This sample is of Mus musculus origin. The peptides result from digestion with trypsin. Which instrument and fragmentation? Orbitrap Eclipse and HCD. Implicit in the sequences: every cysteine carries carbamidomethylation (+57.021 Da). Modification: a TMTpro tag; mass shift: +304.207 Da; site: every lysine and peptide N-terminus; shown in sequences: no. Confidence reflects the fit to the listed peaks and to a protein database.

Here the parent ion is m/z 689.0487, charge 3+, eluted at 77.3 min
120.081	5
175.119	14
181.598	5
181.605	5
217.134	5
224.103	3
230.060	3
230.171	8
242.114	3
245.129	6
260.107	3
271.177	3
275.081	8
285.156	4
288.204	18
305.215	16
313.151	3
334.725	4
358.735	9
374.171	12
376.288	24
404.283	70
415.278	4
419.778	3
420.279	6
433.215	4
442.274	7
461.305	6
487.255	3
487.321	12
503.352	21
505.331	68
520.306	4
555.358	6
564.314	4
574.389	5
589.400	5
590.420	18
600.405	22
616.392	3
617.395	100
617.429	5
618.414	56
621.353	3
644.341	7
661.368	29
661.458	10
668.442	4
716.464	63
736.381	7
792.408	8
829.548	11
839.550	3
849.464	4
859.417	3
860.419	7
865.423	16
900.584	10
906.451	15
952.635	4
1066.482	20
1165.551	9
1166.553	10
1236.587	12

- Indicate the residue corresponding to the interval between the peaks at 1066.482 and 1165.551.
  Here the gap is 99.069, a match for valine (V) with its residue mass of 99.068.

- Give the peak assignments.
  120.081 -> Imm-F | 175.119 -> y1 | 217.134 -> PF-CO internal | 245.129 -> PF internal | 260.107 -> VC internal | 271.177 -> y2-NH3 | 275.081 -> CN internal | 288.204 -> y2 | 305.215 -> intact tag | 374.171 -> PFE internal | 376.288 -> a1 | 404.283 -> b1 | 487.255 -> PFEI internal | 503.352 -> b2 | 564.314 -> y4 | 589.400 -> a3 | 617.395 -> b3 | 644.341 -> y5-NH3 | 661.368 -> y5 | 716.464 -> b4 | 792.408 -> y6 | 829.548 -> b5 | 900.584 -> b6 | 906.451 -> y7 | 1066.482 -> y8 | 1165.551 -> y9 | 1166.553 -> y9 isotope | 1236.587 -> y10

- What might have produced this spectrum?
  VVNVLAVCNMPFEIR
Estimated confidence: confident
Lower-ranked matches: nothing close

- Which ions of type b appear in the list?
  b1, b2, b3, b4, b5 and b6.

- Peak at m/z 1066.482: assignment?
  m/z 1066.482, ion y8, the last 8 residues (CNMPFEIR), charge 1+.

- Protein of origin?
  TATA box-binding protein-like 1 (Tbpl1, P62340), residues 102 to 116.

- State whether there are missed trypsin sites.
  No, none.